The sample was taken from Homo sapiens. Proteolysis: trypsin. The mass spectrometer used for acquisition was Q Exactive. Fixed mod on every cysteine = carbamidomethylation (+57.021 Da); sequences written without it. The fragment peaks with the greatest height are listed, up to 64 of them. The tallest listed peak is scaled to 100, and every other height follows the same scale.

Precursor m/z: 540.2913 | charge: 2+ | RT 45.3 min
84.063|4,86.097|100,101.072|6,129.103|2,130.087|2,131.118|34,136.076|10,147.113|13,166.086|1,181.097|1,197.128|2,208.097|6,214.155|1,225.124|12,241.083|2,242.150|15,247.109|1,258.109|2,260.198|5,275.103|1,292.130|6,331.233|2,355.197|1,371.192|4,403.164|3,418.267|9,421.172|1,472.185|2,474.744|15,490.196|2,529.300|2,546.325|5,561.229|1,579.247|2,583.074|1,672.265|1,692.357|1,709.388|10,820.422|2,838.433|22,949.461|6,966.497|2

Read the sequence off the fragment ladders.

Precursor record: m/z 540.2913 | charge 2+ | neutral mass 1078.568 Da.

y-ion ladder, read starting at the C-terminus, from H2O plus a proton (19.018):
y1 147.113: +128.095 = K
y2 260.198: +113.085 = L/I
y3 331.233: +71.035 = A
y4 418.267: +87.034 = S
y5 546.325: +128.058 = Q
y6 709.388: +163.063 = Y
y7 838.433: +129.045 = E
y8 966.497: +128.064 = Q
From the last y ion to the intact peptide (MH+): 113.08 = L/I

Stepping through the b ions from the N-terminus, beginning from a proton (1.007):
b2 242.150: +241.143 = a gap, perhaps L/I + Q
b3 371.192: +129.042 = E

We match the spectrum to LQEYQSAIK, calculated mass 1078.566 Da. These steps cannot tell L from I.

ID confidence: high
Fragment assignments:
immonium L/I	86.097
immonium Q	101.072
y1-H2O	129.103
y1-NH3	130.087
immonium Y	136.076
y1	147.113
a2	214.155
b2-NH3	225.124
b2	242.150
internal-QE	258.109
y2	260.198
internal-YQ	292.130
y3	331.233
y6²⁺	355.197
b3	371.192
internal-QEY-H2O	403.164
y4	418.267
internal-QEY	421.172
y8-H2O²⁺	474.744
y5-NH3	529.300
y5	546.325
y6-NH3	692.357
y6	709.388
y7-H2O	820.422
y7	838.433
y8-NH3	949.461
y8	966.497